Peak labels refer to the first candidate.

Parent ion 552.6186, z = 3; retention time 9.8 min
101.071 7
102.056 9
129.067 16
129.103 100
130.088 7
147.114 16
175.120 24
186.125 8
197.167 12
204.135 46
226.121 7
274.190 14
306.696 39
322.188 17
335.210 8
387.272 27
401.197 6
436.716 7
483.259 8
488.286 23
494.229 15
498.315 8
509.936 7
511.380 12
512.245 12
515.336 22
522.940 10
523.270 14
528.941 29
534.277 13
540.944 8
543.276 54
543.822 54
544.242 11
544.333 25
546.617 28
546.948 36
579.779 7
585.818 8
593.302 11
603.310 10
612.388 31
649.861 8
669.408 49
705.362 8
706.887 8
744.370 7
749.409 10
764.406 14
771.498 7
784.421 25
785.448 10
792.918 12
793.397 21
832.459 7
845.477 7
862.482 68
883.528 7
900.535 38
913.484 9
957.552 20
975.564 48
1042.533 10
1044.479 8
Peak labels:
m/z 669.408: y6+
m/z 306.696: y5++
m/z 546.948: precursor-NH3+++
m/z 612.388: y5+
m/z 528.941: y14+++
m/z 546.617: precursor-H2O+++
m/z 387.272: y3+
m/z 784.421: y7+
m/z 175.120: y1+
m/z 515.336: y4+
m/z 129.067: b2+
m/z 494.229: b9++
m/z 764.406: y13++
m/z 274.190: y2+
m/z 792.918: y14++
m/z 1042.533: y9+
m/z 102.056: immonium E
m/z 913.484: y8+
m/z 498.315: y4-NH3+
m/z 585.818: y10++
m/z 706.887: y12++
m/z 649.861: y11++
m/z 335.210: y6++
m/z 1044.479: b10+
m/z 101.071: a2+
m/z 436.716: b8++
m/z 509.936: y13+++
Top hit: AGDNKKEEDGPQIVR
Confidence: 99%
Also possible: none in contention
Modified residues: none; Matched intensity: 39%; Bond coverage: 14 of 14; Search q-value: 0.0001; Source protein: Ribosome hibernation promoting factor (hpf, A0A1M6BYM2); Residues: 105-119

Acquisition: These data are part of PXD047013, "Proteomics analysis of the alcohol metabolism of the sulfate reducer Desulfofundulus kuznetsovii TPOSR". The analysed material came from Desulfofundulus sp. TPOSR. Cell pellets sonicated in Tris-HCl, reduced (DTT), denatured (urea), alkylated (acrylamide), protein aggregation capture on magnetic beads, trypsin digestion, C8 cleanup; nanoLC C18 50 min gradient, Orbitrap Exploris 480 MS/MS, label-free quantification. Recorded for this sample: strain: TPOSR (DSM 110707); genome: GCF_011393055.1; material: cells; treatment: lactate (20 mM) as electron donor; time: mid-exponential phase. The sample was digested using trypsin. Acquisition: HCD on Orbitrap Exploris 480.